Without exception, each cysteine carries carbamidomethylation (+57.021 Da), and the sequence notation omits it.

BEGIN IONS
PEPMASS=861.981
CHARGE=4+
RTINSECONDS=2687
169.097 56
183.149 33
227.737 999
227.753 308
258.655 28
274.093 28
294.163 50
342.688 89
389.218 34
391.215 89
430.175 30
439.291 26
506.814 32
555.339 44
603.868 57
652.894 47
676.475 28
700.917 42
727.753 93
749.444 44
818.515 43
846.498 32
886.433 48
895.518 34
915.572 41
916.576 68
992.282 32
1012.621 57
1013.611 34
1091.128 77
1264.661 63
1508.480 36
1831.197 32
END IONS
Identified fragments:
818.515  y(8)
915.572  y(9) +P
1012.621  y(10) +P
506.814  y(10)(2+)
555.339  y(11)(2+) +P
603.868  y(12)(2+) +P
700.917  y(14)(2+) +PP
749.444  y(15)(2+) +P
846.498  y(17)(2+) +PP
1091.128  y(22)(2+)
886.433  b(8)
1264.661  b(12)
430.175  b(4)-18
389.218  int(PPPP)
Possible peptides:
1. CSVTIDPLPAPLPPTPPPPPPPPPPPPPPLPVAK: 0.90
Chemical formula: C166H258N36O41S | Calculated mass: 3443.8931 Da | Intensity explained: 23% | Backbone bonds with an ion: 10 of 33 | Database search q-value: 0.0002 | Stretches of unproven order: C1-L8, P9-L12, P13-P17, P27-K34

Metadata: Proteins were proteolysed with trypsin. Method used for fragmentation: HCD.